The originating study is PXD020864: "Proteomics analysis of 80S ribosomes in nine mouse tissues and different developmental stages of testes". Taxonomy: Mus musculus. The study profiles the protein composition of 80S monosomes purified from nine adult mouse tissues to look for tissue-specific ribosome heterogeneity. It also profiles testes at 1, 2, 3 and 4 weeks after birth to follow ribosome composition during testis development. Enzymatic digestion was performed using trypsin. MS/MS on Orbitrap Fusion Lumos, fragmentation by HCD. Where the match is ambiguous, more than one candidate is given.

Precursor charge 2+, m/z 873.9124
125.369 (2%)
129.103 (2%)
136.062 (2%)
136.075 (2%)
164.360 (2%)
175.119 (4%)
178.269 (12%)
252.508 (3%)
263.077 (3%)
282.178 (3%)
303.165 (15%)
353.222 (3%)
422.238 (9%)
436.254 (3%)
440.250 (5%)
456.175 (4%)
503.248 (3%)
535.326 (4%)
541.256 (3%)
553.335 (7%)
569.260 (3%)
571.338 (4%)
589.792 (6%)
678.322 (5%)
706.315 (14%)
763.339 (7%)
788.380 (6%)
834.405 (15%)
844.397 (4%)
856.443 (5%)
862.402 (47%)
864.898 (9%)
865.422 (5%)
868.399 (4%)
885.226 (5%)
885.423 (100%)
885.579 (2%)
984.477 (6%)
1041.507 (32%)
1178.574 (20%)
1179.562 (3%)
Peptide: GPEGDLHGVPPGEC[+57.0215]AVR - 90%
Modified residues: carbamidomethylation on C14
Formula: C73H115N23O25S
Monoisotopic mass: 1745.8155 Da
Share of listed intensity explained: 72%
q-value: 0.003
Protein: Betaine--homocysteine S-methyltransferase 1 (Bhmt, O35490)
Position in protein: 188-204
Peptide ends: one end was not made by the enzyme
Residues whose order the peaks leave open: G1-D5, P11-V16
Fragment assignments: 175.119 = y1+, 456.175 = b5+, 569.260 = b6+, 589.792 = y11++, 678.322 = a7+, 706.315 = b7+, 763.339 = b8+, 788.380 = y7+, 834.405 = a9+, 844.397 = b9-H2O+, 862.402 = b9+, 864.898 = prec-H2O++, 868.399 = y8-NH3+, 885.423 = y8+, 984.477 = y9+, 1041.507 = y10+, 1178.574 = y11+